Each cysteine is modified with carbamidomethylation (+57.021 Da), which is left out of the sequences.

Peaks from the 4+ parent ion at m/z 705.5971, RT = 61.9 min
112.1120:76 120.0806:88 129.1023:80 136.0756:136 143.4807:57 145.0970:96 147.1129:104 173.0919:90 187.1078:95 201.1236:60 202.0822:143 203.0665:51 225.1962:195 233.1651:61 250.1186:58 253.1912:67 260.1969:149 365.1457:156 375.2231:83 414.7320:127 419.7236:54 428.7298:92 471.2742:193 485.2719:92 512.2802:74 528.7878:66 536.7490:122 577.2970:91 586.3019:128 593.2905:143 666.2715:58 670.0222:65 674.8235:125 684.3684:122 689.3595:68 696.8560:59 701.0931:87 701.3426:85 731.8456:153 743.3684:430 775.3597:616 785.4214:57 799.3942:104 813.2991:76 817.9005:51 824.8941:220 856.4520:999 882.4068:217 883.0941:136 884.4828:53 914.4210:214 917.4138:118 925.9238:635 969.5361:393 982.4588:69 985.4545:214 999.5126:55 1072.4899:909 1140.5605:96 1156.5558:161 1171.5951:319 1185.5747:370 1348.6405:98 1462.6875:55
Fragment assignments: 147.1129: y(1) +K; 260.1969: y(2) +L; 375.2231: y(3) +D; 512.2802: y(4) +H; 684.3684: y(6) +TA; 799.3942: y(7) +D; 914.4210: y(8) +D; 985.4545: y(9) +A; 1072.4899: y(10) +S; 536.7490: y(10)++; 1185.5747: y(11) +I; 593.2905: y(11)++; 1348.6405: y(12) +Y; 674.8235: y(12)++; 1462.6875: y(13) +N; 731.8456: y(13)++; 775.3597: y(14)++ +S; 824.8941: y(15)++ +V; 882.4068: y(16)++ +D; 925.9238: y(17)++ +S; 982.4588: y(18)++ +L; 883.0941: y(24)+++; 173.0919: b(2) +AT; 743.3684: b(7); 856.4520: b(8) +L; 428.7298: b(8)++; 969.5361: b(9) +L; 485.2719: b(9)++; 528.7878: b(10)++ +S; 1171.5951: b(11) +D; 586.3019: b(11)++; 817.9005: b(15)++; 129.1023: y(1)-H2O; 917.4138: y(17)-NH3++; 419.7236: b(8)-H2O++; 577.2970: b(11)-H2O++; 145.0970: a(2); 701.0931: prec-H2O++++; 701.3426: prec-NH3++++; 187.1078: internal-VS; 201.1236: internal-LS; 202.0822: internal-SN; 203.0665: internal-SD; 365.1457: internal-SNY; 136.0756: Y immonium
Putative IDs:
1. ATDLRADLLSDVSNYISADDTAHDLK (high)
Modifications: none
Molecular formula: C119H191N33O46
Share of listed intensity explained: 84%
Bonds covered: 19 of 25
Source protein: Condensin complex subunit dpy-26 (dpy-26, G5EGE9)
Position in protein: 230-255
Measured neutral mass: 2818.359 Da
Residues whose order the peaks leave open: A1-T2, D3-D7, T21-A22

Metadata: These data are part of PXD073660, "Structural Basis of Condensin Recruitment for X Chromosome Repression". Derived from Caenorhabditis elegans. Recorded for this sample: treatment: BS3 cross-linking; dose: 0.5 mM BS3; extract: in-gel trypsin digest of cross-linked bands. The protein sample was treated with trypsin for digestion. MS instrument: Orbitrap Ascend.